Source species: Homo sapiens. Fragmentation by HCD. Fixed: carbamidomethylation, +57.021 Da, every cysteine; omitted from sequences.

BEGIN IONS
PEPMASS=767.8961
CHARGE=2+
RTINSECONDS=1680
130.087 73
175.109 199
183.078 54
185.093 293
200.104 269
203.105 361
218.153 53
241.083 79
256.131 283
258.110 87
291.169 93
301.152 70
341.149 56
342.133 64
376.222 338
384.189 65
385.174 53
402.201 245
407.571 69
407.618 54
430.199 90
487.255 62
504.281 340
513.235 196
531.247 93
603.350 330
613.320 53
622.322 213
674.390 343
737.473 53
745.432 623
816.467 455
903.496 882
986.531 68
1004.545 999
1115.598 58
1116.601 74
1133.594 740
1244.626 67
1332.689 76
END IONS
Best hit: TTAQETSAAAVQGTAK
Confidence in the match: very high, 99%
Modifications: none
Molecular formula: C62H107N19O26
Theoretical neutral mass: 1533.7635 Da
Mass error: +9.2 ppm
Intensity explained: 93%
Bonds covered: 11 of 15
Species: Homo sapiens
Precursor neutral mass: 1533.778 Da
Stretches of unproven order: A3-Q4, G13-T14, A15-K16
Peaks accounted for:
y1-NH3: 130.09
a2: 175.11
b2-H2O: 185.09
int AQ: 200.10
b2: 203.11
y2: 218.15
b3-H2O: 256.13
int QE: 258.11
int TAQ: 301.15
y4: 376.22
b4-H2O: 384.19
b4-NH3: 385.17
b4: 402.20
int TAQE: 430.20
y5-NH3: 487.26
y5: 504.28
b5-H2O: 513.24
b5: 531.25
y6: 603.35
y13-H2O++: 622.32
y7: 674.39
y8: 745.43
y9: 816.47
y10: 903.50
y11-H2O: 986.53
y11: 1004.55
y12-H2O: 1115.60
y12-H2O M+1: 1116.60
y12: 1133.59
y13-NH3: 1244.63
y14: 1332.69